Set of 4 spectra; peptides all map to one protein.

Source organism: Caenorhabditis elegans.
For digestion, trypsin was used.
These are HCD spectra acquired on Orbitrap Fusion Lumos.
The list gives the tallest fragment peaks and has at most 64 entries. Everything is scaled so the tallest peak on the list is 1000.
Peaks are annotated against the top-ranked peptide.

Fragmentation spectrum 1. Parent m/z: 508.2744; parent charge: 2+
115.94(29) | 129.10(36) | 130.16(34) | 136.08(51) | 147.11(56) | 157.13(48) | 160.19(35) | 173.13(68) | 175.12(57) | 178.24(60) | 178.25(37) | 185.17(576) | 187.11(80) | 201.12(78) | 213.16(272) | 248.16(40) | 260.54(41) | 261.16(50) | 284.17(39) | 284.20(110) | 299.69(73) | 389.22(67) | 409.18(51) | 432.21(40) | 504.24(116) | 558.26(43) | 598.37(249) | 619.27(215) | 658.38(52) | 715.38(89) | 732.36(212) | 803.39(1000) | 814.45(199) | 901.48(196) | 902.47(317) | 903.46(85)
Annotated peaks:
147.11,y1
261.16,y2
389.22,y3
504.24,y4
619.27,y5
732.36,y6
803.39,y7
902.47,y8
213.16,b2
284.20,b3
129.10,y1-H2O
185.17,a2
Proposed peptide: IVAIDDQNK (prob. 99%)

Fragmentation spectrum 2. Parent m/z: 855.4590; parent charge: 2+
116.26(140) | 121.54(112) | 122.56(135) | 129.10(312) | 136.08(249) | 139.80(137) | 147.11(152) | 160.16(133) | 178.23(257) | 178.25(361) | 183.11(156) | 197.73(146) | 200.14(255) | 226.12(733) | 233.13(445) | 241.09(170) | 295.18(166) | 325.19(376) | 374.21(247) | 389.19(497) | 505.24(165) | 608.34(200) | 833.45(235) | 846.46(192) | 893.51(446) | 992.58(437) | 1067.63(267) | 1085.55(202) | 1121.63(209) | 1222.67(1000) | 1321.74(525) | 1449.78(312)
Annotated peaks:
147.11,y1
893.51,y8
992.58,y9
1121.63,y10
1222.67,y11
1321.74,y12
1449.78,y13
389.19,b3
129.10,y1-H2O
233.13,a2
846.46,precursor-H2O²⁺
226.12,int PQ
325.19,int PQV
136.08,imm. Y
Proposed peptide: YPQVTEVAQYSLAIK (prob. 99%)

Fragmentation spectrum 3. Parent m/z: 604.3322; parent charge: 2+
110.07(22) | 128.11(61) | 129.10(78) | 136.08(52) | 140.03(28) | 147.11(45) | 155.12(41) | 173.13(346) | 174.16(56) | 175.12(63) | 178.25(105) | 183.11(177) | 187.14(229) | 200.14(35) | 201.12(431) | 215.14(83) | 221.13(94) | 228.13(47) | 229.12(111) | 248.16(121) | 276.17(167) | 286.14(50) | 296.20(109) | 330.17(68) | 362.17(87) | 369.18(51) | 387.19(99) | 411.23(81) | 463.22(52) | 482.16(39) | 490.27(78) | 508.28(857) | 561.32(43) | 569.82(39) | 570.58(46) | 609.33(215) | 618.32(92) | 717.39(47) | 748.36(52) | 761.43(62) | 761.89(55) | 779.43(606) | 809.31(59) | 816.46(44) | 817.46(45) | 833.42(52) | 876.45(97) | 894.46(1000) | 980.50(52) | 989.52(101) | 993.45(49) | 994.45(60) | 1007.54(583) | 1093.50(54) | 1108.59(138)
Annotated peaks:
147.11,y1
248.16,y2
411.23,y3
508.28,y4
609.33,y5
779.43,y7
894.46,y8
1007.54,y9
1108.59,y10
201.12,b2
129.10,y1-H2O
490.27,y4-H2O
761.43,y7-H2O
876.45,y8-H2O
989.52,y9-H2O
183.11,b2-H2O
296.20,b3-H2O
173.13,a2
187.14,int TI-CO
215.14,int TI
229.12,int ID
286.14,int IDG
330.17,int TID
362.17,int TPY
387.19,int TIDG
463.22,int TPYT
136.08,imm. Y
Proposed peptide: VTIDGLTPYTK (prob. 99%)

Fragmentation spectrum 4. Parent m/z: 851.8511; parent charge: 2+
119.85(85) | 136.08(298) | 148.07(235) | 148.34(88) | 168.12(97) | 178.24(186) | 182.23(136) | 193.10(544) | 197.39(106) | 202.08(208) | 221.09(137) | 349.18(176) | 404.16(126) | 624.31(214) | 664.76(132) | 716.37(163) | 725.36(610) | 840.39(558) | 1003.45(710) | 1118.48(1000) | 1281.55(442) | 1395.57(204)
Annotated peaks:
349.18,y3
624.31,y5
725.36,y6
840.39,y7
1003.45,y8
1118.48,y9
1281.55,y10
1395.57,y11
221.09,b2
404.16,b4-H2O
193.10,a2
202.08,int SN
136.08,imm. Y
Proposed peptide: GYSNYDYDTFQSSR (prob. 99%)

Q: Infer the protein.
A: Fibronectin type-III domain-containing protein (let-805, Q9UB28).